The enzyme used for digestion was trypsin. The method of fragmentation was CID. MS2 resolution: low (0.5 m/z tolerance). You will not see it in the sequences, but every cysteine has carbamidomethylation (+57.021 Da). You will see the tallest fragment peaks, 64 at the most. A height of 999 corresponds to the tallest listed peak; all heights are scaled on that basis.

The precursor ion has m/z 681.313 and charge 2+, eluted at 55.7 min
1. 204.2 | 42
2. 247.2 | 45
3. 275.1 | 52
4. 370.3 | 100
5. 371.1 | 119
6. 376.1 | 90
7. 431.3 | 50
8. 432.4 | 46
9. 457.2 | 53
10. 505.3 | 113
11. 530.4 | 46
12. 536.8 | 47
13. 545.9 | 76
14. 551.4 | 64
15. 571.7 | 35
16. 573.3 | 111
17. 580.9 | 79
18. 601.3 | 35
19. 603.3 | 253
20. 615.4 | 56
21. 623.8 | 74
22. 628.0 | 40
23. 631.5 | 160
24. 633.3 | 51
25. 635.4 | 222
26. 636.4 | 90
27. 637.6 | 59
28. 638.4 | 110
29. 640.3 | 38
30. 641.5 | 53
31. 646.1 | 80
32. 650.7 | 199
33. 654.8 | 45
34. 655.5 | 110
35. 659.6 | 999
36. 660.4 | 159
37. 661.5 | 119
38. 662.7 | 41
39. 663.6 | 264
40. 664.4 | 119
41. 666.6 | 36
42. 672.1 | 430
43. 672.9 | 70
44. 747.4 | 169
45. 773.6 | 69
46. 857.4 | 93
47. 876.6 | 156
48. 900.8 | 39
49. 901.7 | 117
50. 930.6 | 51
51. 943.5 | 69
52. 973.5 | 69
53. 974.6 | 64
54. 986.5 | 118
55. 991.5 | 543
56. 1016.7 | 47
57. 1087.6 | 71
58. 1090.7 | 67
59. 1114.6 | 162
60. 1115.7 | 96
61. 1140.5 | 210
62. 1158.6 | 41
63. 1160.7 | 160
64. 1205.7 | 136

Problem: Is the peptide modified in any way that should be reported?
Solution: Yes, it carries carbamylation on the N-terminus.

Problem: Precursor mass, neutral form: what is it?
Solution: The neutral mass is 1360.611 Da, from (m/z − 1.00728) × 2.

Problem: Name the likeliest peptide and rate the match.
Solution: (carb)-IDVDENQETAGK
Certainty: 0.85

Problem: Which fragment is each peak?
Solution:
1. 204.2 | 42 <y2>
2. 247.2 | 45 <?>
3. 275.1 | 52 <y3>
4. 370.3 | 100 <?>
5. 371.1 | 119 <b3>
6. 376.1 | 90 <?>
7. 431.3 | 50 <?>
8. 432.4 | 46 <?>
9. 457.2 | 53 <?>
10. 505.3 | 113 <y5>
11. 530.4 | 46 <?>
12. 536.8 | 47 <?>
13. 545.9 | 76 <y10^2+>
14. 551.4 | 64 <?>
15. 571.7 | 35 <?>
16. 573.3 | 111 <?>
17. 580.9 | 79 <?>
18. 601.3 | 35 <?>
19. 603.3 | 253 <y11^2+>
20. 615.4 | 56 <?>
21. 623.8 | 74 <?>
22. 628.0 | 40 <?>
23. 631.5 | 160 <?>
24. 633.3 | 51 <y6>
25. 635.4 | 222 <?>
26. 636.4 | 90 <?>
27. 637.6 | 59 <?>
28. 638.4 | 110 <?>
29. 640.3 | 38 <?>
30. 641.5 | 53 <?>
31. 646.1 | 80 <?>
32. 650.7 | 199 <?>
33. 654.8 | 45 <?>
34. 655.5 | 110 <?>
35. 659.6 | 999 <?>
36. 660.4 | 159 <?>
37. 661.5 | 119 <?>
38. 662.7 | 41 <?>
39. 663.6 | 264 <?>
40. 664.4 | 119 <?>
41. 666.6 | 36 <?>
42. 672.1 | 430 <parent-H2O^2+>
43. 672.9 | 70 <?>
44. 747.4 | 169 <y7>
45. 773.6 | 69 <?>
46. 857.4 | 93 <b7>
47. 876.6 | 156 <y8>
48. 900.8 | 39 <?>
49. 901.7 | 117 <?>
50. 930.6 | 51 <?>
51. 943.5 | 69 <?>
52. 973.5 | 69 <y9-H2O>
53. 974.6 | 64 <?>
54. 986.5 | 118 <b8>
55. 991.5 | 543 <y9>
56. 1016.7 | 47 <?>
57. 1087.6 | 71 <b9>
58. 1090.7 | 67 <?>
59. 1114.6 | 162 <?>
60. 1115.7 | 96 <?>
61. 1140.5 | 210 <b10-H2O>
62. 1158.6 | 41 <b10>
63. 1160.7 | 160 <?>
64. 1205.7 | 136 <y11>

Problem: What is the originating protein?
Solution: Thioredoxin (trxA, P14949), residues 55 to 66.

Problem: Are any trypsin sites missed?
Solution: Missed cleavages: none.